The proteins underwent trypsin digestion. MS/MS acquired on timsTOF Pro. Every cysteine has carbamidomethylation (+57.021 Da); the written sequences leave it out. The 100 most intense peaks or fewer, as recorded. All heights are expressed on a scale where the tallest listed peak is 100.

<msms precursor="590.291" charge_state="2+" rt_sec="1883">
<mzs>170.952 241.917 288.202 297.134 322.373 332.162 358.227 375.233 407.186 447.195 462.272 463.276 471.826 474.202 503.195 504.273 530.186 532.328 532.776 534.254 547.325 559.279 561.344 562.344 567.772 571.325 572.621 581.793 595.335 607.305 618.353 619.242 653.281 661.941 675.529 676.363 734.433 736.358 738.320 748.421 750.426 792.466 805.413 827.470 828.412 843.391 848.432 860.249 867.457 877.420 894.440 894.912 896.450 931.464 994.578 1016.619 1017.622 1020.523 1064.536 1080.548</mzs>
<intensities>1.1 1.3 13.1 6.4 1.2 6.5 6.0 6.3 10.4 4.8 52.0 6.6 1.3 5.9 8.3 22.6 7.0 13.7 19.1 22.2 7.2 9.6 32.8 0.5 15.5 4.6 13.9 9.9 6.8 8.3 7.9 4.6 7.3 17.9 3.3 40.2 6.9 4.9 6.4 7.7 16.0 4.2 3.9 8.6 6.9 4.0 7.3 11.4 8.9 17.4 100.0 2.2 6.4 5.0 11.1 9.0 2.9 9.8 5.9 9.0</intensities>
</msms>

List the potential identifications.
DGIW[Dioxidation]DVSVTR
Est. probability: 90%

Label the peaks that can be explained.
375.233 = y(3), 462.272 = y(4), 561.344 = y(5), 676.363 = y(6), 894.440 = y(7), 504.273 = y(8)^2, 1064.536 = y(9), 532.776 = y(9)^2, 619.242 = b(5), 877.420 = y(7)-NH3, 332.162 = int. IW[Dioxidation], 463.276 = y(4) 13C, 562.344 = y(5) 13C